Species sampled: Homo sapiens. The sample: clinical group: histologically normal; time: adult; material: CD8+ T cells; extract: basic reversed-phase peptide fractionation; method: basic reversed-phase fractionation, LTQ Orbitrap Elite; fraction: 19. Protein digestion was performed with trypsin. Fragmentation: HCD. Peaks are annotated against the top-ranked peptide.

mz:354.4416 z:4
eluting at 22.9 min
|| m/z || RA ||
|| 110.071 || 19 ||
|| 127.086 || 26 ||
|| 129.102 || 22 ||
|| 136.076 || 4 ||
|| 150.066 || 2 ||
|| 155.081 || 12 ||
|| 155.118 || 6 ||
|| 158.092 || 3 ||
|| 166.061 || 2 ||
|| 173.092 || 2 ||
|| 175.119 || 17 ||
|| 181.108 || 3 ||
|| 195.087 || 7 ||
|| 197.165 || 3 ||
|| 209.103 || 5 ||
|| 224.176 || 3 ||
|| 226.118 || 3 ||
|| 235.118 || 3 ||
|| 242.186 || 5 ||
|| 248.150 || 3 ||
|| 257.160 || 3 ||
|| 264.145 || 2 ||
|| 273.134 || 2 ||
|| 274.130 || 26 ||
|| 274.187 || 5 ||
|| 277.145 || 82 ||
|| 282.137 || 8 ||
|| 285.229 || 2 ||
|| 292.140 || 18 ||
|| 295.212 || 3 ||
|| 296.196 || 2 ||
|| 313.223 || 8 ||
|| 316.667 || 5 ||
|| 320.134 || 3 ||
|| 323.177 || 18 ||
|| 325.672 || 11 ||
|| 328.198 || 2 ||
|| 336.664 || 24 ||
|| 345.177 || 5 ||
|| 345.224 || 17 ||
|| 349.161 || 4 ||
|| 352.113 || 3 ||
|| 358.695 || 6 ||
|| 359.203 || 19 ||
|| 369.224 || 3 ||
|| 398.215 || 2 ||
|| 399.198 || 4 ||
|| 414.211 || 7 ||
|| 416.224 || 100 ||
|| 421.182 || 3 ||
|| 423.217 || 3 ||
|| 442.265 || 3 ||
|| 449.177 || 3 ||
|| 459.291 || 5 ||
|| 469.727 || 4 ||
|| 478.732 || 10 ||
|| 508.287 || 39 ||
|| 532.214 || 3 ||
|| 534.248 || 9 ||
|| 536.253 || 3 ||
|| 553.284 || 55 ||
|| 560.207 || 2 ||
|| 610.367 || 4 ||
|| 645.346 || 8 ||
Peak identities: 508.287 is y4 | 110.071 is imm. H | 323.177 is y5 2+ | 175.119 is y1 | 345.224 is y3 | 478.732 is y8-NH3 2+ | 313.223 is b3 | 645.346 is y5 | 414.211 is b11 3+ | 358.695 is y6 2+ | 274.187 is y2 | 242.186 is b2 | 136.076 is imm. Y | 423.217 is y7 2+ | 295.212 is b3-H2O | 224.176 is b2-H2O | 257.160 is y2-NH3 | 442.265 is b4 | 158.092 is y1-NH3 | 285.229 is a3 | 296.196 is b3-NH3 | 328.198 is y3-NH3
Rank 1: KLAEQEAHYAVR (very high)
Modified residues: none | Explained intensity: 27% | Source protein: GTPase IMAP family member 4 (GIMAP4, Q9NUV9) | Position in protein: 282-293 | Precursor neutral mass: 1413.737 Da | Residues the ladder does not order: K1-L2